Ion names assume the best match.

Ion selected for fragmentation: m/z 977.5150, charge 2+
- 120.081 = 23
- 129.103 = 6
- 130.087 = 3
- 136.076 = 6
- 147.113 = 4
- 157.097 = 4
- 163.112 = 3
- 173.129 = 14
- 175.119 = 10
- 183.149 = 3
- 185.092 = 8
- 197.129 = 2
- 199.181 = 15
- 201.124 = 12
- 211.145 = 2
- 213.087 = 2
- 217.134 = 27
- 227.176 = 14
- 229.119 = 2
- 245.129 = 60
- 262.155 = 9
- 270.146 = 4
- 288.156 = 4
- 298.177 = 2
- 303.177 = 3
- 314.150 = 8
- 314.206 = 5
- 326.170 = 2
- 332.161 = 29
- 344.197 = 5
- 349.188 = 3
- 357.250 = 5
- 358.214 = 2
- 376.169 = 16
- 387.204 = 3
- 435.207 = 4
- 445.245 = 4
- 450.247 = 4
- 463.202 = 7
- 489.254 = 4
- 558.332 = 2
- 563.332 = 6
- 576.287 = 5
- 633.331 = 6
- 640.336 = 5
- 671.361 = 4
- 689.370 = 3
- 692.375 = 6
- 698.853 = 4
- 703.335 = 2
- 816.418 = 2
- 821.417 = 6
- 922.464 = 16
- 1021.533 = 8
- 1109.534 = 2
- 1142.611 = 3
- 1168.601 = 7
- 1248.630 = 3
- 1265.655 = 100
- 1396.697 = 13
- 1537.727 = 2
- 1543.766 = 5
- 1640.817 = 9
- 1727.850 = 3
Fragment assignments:
ion	m/z
y(1) +R	175.119
y(2) +Q	303.177
y(3) +F	450.247
y(4) +L	563.332
y(5) +E	692.375
y(6) +E	821.417
y(7) +T	922.464
y(8) +V	1021.533
y(9) +F	1168.601
y(10) +P	1265.655
y(10)^2+	633.331
y(11) +M	1396.697
y(11)^2+	698.853
y(12) +F	1543.766
y(13) +P	1640.817
y(14) +S	1727.850
b(2) +LL	227.176
b(3) +S	314.206
b(5) +PF	558.332
b(6) +M	689.370
y(9)-NH3^2+	576.287
y(10)-NH3	1248.630
b(6)-H2O	671.361
a(2)	199.181
internal SP-CO	157.097
internal LS-CO	173.129
internal SP	185.092
internal LS	201.124
internal PF-CO	217.134
internal PF	245.129
internal LSP	298.177
internal SPF-H2O	314.150
internal SPF	332.161
internal PFV	344.197
internal PFM	376.169
internal LSPF	445.245
internal SPFM	463.202
internal PFVTEE	703.335
imm. F	120.081
Ranked matches:
#1 LLSPFMPFVTEELFQR	99%
Calculated mass: 1953.0070 Da; Error: +4.3 ppm; Explained intensity: 84%; From protein: Valine--tRNA ligase (VARS1, P26640)

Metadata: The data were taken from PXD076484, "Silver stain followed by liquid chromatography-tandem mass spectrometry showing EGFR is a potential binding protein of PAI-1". Taxonomy: Homo sapiens. Conditions of this sample: strain: Panc-1; material: pancreatic ductal adenocarcinoma cells; treatment: pull-down with bait Flag-PAI-1; extract: anti-Flag immunoprecipitate. Peptides were produced with trypsin as the protease. Instrument: Q Exactive Plus, HCD.